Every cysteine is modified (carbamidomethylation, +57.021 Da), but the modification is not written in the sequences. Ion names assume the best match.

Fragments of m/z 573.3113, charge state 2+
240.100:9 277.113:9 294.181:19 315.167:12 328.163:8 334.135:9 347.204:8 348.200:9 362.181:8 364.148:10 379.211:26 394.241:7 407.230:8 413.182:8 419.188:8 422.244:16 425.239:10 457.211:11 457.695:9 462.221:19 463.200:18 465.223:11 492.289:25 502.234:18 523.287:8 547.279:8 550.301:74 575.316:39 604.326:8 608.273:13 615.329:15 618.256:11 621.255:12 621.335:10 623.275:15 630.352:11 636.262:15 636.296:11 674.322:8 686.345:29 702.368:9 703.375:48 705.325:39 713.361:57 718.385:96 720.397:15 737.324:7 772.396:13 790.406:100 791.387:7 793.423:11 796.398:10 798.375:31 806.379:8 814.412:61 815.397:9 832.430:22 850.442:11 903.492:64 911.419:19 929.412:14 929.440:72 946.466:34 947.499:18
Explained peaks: 790.406 -> y7, 903.492 -> y8, 703.375 -> y6, 575.316 -> y5, 686.345 -> y6-NH3, 772.396 -> y7-H2O, 425.239 -> b4-H2O, 347.204 -> y3
Sequences that fit:
1) ELLSQIDATR (confidence 99%)
Modifications: none
Formula: C48H84N14O18
Calculated mass: 1144.6088 Da
Precursor mass error: -0.7 ppm
Intensity explained: 23%
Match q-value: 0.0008
Protein match: Uncharacterized protein C12G12.07c (SPAC12G12.07c, Q09871)
Location: 81-90
Protein's organism: Schizosaccharomyces pombe
Order not shown by the fragments: E1-L2, I6-D7, A8-R10
Likely co-fragmented peptide: AFDTYGAGAFK, 2+, precursor 574.27. Ions: 294.181 -> y2, 422.244 -> y4, 550.301 -> y6, 713.361 -> y7, 814.412 -> y8, 929.440 -> y9

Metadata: The biological source of the sample is Schizosaccharomyces pombe 927. The sample: material: mitochondria; extract: anti-cMyc immunoprecipitate. For digestion, trypsin was used. The peptides were measured on timsTOF Pro.